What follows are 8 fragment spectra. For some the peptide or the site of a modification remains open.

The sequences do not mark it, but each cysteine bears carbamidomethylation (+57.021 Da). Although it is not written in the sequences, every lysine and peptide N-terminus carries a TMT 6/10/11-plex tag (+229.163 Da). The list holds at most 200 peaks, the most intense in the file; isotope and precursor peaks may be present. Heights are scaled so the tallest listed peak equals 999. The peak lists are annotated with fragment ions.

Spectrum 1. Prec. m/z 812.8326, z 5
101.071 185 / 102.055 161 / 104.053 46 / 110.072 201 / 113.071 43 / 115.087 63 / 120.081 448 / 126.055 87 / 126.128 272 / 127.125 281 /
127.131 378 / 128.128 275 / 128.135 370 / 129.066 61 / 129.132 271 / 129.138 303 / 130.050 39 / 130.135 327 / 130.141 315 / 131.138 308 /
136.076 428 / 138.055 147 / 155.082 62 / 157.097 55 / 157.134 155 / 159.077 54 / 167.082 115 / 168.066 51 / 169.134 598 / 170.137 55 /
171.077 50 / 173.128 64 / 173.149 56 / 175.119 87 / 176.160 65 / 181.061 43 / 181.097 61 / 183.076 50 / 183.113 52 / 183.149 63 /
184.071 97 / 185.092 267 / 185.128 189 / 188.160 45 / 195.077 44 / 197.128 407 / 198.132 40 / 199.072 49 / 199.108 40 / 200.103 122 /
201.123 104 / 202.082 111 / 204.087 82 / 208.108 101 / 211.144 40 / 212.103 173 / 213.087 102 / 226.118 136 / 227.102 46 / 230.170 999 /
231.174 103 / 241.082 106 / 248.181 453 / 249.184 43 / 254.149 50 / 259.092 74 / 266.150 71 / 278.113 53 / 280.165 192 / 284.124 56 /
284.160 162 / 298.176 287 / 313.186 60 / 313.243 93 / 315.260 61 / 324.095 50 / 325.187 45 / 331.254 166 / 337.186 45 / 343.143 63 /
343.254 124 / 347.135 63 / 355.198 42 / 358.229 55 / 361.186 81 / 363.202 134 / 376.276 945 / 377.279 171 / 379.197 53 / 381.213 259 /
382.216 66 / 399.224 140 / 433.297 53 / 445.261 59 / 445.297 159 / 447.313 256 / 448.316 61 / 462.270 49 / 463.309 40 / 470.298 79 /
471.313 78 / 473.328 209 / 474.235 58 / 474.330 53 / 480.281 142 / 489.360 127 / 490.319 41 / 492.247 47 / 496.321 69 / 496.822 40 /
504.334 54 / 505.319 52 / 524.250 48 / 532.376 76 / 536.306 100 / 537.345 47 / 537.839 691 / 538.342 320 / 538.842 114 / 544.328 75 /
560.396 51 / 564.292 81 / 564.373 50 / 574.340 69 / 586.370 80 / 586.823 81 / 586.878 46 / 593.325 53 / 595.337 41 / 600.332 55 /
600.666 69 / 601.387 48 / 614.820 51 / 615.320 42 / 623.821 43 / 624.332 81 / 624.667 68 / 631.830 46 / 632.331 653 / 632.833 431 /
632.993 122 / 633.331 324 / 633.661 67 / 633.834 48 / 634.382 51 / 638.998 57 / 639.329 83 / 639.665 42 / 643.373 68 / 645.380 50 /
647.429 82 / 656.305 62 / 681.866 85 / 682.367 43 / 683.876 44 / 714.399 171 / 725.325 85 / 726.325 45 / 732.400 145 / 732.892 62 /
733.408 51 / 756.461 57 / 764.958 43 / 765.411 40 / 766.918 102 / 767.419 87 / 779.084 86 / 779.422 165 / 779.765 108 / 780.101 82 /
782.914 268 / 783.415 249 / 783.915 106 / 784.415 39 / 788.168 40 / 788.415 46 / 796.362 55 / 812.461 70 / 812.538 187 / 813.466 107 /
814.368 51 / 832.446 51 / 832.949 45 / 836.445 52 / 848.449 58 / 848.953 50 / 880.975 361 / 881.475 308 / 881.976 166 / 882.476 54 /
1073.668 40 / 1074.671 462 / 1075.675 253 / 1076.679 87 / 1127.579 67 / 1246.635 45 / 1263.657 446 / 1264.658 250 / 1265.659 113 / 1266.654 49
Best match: unidentified

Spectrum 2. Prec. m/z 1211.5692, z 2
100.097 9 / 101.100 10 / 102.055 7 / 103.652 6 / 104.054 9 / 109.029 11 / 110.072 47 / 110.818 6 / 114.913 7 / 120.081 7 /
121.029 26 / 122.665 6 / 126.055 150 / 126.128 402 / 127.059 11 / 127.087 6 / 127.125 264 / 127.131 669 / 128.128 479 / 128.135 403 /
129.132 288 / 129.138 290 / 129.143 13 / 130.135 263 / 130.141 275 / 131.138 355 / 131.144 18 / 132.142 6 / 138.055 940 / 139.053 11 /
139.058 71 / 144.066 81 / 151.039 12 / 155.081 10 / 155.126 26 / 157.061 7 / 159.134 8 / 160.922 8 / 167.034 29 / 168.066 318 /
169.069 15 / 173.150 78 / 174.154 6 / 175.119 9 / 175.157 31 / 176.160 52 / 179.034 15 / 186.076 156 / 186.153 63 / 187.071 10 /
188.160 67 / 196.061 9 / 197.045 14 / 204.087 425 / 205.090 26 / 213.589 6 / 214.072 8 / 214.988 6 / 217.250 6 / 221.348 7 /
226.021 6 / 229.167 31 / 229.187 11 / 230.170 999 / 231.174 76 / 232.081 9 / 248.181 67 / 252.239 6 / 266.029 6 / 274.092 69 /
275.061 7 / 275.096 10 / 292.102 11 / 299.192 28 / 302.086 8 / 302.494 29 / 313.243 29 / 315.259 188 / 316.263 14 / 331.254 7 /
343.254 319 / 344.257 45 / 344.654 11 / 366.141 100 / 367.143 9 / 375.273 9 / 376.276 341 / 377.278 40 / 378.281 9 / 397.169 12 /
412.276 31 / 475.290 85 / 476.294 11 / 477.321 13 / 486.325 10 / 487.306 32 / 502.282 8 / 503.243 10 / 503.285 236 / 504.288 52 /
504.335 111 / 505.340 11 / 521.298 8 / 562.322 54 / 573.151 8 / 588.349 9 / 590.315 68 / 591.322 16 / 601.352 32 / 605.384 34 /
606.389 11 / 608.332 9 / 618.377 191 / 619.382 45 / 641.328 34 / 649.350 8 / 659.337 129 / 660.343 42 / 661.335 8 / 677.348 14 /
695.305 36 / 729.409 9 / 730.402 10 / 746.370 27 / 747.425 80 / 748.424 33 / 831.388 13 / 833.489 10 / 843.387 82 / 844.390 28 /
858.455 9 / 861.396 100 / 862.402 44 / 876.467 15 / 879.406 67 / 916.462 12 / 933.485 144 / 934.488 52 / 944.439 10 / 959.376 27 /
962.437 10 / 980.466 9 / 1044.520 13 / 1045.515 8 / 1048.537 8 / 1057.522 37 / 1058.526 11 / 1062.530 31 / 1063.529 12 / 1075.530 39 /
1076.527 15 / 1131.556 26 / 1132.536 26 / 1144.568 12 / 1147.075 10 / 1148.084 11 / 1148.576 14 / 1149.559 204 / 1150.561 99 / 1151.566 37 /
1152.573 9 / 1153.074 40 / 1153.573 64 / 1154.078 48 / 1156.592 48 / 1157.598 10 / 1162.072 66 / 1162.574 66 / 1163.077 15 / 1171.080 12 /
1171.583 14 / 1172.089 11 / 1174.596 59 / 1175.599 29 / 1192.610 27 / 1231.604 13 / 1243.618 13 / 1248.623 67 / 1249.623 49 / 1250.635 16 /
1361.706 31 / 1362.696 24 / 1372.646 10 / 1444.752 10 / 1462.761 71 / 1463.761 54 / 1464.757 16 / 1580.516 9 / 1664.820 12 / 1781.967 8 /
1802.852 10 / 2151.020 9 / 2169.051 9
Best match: no reliable match

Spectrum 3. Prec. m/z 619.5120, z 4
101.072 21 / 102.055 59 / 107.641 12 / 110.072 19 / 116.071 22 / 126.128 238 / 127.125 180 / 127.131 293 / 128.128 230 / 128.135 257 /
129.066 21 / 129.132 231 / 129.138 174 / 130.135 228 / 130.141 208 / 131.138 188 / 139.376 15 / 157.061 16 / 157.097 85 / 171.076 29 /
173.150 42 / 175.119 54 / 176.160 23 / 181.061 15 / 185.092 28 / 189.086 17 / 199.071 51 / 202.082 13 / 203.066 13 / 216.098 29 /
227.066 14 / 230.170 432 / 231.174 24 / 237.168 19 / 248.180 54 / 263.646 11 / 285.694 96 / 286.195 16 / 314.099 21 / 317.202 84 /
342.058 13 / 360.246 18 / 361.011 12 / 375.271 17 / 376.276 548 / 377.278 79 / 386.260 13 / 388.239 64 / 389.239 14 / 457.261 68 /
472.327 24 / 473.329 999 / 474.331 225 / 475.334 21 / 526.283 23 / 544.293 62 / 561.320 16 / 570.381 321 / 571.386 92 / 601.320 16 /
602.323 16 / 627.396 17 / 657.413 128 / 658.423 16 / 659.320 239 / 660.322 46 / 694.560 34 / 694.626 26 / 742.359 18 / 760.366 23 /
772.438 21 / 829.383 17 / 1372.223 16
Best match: no peptide assigned

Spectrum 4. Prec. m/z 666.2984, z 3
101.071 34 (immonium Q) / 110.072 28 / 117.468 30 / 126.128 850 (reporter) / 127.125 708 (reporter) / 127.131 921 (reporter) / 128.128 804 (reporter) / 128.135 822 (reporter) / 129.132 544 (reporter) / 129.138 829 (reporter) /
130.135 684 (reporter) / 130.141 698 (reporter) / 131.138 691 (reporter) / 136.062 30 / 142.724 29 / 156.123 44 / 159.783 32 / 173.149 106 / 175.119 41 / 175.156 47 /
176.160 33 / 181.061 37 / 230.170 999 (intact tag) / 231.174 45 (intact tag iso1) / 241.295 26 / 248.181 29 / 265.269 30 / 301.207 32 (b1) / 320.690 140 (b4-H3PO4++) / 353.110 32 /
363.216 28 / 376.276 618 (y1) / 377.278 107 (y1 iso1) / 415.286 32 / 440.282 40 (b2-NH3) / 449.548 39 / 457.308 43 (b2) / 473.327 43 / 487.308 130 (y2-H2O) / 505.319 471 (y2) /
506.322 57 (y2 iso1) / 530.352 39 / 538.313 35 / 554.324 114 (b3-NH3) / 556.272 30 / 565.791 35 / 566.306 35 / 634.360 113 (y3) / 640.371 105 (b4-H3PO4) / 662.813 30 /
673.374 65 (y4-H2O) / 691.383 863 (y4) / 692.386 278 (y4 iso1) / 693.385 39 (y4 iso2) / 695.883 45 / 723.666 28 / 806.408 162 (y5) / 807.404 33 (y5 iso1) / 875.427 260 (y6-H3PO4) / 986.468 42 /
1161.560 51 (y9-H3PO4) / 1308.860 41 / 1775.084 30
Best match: ARNS[Phospho]GTQS[Phospho]DGEEK
Assignment confidence: fair, 80%
Other candidates: ARNS[Phospho]GT[Phospho]QSDGEEK (speculative, 15%)

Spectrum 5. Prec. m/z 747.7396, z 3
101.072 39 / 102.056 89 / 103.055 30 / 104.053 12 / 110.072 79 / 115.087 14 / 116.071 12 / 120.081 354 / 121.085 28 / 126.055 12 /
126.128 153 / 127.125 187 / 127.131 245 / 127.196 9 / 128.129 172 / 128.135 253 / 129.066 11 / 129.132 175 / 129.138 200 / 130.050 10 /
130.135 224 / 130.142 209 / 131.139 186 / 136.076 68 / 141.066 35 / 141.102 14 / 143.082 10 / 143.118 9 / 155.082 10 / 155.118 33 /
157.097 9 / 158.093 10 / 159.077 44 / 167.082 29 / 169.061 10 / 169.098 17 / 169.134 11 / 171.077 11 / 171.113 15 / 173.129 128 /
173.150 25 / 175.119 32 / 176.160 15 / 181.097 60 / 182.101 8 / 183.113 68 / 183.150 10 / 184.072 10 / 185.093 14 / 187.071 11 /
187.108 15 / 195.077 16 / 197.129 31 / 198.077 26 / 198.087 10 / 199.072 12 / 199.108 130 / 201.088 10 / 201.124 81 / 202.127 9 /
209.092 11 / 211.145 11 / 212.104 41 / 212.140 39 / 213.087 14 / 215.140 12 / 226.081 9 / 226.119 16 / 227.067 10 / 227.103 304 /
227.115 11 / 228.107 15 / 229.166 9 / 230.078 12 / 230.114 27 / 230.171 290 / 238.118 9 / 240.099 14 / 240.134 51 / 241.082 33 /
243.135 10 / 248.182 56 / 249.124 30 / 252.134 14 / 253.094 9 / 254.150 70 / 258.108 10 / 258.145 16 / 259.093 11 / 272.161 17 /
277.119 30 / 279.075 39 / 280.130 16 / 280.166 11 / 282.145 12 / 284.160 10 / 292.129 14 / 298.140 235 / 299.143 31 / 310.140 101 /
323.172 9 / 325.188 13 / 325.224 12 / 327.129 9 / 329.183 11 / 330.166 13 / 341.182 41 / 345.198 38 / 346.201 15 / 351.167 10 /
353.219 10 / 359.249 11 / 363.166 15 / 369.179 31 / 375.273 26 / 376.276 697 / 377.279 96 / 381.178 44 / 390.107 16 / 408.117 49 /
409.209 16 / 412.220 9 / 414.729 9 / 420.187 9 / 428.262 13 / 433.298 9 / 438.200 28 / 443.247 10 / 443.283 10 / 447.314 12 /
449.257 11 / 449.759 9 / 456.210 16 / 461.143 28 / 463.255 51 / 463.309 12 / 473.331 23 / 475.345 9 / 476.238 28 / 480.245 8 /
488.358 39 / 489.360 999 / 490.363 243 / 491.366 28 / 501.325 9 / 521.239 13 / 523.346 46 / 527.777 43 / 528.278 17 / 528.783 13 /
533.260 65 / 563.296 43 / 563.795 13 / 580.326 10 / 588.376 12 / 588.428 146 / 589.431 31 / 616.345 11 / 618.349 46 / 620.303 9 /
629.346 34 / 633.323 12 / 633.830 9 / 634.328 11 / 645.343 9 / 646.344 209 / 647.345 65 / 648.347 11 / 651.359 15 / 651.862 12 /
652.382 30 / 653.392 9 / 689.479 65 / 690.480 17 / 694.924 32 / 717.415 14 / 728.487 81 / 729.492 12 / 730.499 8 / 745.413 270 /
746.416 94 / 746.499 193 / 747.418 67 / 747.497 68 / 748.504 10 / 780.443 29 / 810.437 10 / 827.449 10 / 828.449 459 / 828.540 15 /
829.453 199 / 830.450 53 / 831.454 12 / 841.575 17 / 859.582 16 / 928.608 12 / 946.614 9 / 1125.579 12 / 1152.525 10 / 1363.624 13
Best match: no reliable match

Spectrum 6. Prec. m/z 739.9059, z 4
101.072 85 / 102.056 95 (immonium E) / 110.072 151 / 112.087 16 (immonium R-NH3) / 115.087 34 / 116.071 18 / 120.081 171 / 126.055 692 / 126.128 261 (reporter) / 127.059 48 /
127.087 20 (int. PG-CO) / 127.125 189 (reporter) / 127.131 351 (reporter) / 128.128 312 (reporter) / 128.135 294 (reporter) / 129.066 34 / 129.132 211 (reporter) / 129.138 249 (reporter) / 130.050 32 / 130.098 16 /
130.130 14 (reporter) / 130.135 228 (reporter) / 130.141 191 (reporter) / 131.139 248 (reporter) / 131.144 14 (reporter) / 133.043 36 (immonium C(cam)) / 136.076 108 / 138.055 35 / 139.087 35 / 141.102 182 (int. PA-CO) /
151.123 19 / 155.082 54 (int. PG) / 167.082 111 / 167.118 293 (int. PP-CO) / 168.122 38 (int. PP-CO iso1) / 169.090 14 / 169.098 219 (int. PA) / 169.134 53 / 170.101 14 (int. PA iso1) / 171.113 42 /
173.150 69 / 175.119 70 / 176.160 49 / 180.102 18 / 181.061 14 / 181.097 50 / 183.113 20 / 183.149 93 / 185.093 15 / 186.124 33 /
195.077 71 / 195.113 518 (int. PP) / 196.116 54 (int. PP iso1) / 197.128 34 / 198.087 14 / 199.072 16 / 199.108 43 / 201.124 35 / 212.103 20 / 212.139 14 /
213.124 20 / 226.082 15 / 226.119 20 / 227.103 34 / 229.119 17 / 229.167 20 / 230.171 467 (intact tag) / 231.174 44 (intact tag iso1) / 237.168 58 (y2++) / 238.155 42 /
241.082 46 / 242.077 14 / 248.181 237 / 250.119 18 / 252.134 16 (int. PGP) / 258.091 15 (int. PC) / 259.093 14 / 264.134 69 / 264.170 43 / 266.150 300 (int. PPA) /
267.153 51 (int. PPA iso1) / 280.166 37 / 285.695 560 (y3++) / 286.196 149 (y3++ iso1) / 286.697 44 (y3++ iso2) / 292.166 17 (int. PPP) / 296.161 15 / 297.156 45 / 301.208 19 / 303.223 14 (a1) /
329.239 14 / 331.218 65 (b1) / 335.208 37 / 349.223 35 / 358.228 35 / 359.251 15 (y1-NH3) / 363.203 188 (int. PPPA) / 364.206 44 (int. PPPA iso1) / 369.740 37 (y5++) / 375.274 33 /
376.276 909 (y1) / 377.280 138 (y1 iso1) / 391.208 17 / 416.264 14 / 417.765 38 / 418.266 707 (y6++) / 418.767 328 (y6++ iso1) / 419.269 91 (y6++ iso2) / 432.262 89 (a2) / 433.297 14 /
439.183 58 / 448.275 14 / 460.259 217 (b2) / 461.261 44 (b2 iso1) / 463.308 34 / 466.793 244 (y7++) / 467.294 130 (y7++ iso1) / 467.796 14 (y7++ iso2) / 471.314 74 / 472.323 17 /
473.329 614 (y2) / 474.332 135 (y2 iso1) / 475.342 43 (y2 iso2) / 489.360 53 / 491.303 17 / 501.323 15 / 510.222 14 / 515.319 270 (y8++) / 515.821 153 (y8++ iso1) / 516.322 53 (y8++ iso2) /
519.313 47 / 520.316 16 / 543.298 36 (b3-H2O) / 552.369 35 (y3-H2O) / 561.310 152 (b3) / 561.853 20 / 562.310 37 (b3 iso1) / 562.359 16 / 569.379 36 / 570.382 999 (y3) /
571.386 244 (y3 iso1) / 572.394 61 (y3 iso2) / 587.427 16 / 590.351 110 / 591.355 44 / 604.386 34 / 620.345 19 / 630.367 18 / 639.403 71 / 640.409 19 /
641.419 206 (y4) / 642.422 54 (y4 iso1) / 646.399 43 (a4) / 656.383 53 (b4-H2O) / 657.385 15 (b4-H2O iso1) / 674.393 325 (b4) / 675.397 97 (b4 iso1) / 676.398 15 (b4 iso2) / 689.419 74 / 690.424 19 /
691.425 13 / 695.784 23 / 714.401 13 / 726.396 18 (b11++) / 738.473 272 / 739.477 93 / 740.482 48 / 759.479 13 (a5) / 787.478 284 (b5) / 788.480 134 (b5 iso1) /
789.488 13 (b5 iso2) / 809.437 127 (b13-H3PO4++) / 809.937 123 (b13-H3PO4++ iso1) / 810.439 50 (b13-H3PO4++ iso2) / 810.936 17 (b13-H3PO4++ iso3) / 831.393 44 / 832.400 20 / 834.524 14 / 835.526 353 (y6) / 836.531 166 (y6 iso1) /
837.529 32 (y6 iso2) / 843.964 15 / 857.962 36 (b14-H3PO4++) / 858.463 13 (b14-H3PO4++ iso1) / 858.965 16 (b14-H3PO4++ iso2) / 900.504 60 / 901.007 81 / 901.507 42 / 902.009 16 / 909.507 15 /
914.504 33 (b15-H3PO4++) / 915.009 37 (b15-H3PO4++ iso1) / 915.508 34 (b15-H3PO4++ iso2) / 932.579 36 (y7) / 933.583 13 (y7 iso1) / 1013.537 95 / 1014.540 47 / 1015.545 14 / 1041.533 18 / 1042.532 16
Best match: TETLLPGPRPCPS[Phospho]PLPPPPAPPK via the M+2 peak
Assignment confidence: firm, 99%

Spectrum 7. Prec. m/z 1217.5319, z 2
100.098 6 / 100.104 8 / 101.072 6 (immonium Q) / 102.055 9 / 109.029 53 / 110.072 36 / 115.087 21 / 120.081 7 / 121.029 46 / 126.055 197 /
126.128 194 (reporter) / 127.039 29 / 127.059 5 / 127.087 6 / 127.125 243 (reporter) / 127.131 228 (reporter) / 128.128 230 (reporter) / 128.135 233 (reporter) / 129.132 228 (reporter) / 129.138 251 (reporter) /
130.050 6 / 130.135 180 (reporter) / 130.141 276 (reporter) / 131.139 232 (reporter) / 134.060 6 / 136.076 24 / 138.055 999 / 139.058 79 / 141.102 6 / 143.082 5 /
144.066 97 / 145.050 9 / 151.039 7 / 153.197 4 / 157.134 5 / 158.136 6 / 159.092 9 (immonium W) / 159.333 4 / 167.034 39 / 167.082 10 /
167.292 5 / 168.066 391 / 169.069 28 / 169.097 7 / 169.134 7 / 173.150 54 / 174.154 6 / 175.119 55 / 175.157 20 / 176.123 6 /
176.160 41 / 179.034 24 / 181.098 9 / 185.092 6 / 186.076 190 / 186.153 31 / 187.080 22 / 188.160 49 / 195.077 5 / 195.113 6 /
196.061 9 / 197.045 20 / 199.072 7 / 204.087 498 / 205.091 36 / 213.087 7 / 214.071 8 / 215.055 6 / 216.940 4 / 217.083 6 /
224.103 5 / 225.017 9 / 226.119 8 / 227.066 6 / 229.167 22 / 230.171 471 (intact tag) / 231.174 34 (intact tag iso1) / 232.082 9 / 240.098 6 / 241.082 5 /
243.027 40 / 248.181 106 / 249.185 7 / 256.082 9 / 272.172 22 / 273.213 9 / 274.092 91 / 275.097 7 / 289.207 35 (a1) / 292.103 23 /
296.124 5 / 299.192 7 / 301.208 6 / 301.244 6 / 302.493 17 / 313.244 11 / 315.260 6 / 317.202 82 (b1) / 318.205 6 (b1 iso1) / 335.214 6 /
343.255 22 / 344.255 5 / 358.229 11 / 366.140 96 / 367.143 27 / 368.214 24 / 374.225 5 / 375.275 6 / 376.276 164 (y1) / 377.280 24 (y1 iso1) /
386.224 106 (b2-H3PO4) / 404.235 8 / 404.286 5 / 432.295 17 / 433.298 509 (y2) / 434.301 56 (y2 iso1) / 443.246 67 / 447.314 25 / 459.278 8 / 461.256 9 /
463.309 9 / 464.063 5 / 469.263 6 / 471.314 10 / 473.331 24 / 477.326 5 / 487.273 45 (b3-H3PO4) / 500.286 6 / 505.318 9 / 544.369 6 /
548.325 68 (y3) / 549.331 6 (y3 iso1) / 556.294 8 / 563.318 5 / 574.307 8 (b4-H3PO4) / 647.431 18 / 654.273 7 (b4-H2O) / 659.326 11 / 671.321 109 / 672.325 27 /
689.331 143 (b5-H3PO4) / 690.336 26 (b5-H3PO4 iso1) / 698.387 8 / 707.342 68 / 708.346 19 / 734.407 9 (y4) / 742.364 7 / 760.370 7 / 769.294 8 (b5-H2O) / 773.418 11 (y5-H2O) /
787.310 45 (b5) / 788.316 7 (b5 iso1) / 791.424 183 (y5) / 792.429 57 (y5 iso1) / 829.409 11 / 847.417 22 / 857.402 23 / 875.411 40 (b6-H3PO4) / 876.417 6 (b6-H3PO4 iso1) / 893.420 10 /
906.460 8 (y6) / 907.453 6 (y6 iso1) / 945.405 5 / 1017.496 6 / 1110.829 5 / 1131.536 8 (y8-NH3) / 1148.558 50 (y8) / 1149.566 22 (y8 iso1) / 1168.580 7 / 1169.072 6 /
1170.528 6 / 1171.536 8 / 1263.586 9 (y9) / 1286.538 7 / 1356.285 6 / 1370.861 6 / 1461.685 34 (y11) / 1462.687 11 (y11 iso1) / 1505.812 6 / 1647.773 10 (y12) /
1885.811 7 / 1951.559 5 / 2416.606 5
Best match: SS[Phospho]TSDWPTDNQDGWDGK
Assignment confidence: tentative, 45%
Other candidates: SSTS[Phospho]DWPTDNQDGWDGK (speculative, 30%); SST[Phospho]SDWPTDNQDGWDGK (speculative, 15%)

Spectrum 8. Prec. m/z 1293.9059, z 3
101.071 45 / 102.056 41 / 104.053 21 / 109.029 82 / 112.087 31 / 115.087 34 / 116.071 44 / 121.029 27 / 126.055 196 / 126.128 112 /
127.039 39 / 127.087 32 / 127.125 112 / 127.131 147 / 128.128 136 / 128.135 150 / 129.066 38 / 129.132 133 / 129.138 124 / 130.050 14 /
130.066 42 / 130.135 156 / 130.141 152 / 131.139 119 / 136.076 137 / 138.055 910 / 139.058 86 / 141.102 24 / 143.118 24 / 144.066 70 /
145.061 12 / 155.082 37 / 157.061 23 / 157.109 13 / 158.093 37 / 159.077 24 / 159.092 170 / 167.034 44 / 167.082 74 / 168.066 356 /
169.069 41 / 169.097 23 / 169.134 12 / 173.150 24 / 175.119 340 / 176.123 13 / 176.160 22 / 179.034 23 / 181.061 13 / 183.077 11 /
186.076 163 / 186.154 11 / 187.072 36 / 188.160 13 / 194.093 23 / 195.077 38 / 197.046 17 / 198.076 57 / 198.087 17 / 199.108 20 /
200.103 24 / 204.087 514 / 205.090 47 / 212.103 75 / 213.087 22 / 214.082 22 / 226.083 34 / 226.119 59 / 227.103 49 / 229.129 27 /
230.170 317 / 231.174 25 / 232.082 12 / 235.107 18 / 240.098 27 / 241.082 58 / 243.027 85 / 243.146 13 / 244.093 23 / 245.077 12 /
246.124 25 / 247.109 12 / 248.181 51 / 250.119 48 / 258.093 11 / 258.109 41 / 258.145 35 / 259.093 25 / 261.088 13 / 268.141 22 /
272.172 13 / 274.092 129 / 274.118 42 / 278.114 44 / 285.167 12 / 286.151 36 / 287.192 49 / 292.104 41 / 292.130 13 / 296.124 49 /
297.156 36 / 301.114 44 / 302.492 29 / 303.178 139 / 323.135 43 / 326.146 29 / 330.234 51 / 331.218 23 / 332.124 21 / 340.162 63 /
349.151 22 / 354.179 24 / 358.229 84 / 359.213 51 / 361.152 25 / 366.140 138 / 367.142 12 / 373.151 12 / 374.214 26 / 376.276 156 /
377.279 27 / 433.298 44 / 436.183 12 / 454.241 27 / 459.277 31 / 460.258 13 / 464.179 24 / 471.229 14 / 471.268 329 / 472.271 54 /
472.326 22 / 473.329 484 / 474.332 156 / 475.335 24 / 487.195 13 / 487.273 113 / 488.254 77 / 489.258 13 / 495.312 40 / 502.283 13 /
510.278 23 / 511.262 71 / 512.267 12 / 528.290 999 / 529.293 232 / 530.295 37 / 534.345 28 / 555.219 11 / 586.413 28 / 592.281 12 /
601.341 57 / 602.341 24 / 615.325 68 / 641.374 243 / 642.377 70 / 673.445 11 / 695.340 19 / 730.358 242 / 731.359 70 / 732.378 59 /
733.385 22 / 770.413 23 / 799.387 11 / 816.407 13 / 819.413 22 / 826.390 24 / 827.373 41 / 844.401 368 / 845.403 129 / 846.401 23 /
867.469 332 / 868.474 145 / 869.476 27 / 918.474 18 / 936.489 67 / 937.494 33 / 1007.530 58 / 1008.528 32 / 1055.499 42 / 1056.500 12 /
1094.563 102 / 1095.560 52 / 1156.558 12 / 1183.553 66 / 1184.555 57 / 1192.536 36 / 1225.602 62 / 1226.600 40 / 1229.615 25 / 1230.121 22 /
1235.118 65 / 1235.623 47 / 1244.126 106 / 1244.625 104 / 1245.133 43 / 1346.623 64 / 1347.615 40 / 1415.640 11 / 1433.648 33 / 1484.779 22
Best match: not identified

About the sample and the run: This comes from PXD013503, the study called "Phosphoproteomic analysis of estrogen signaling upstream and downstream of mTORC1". Species of origin: Homo sapiens. MS/MS acquired on Q Exactive.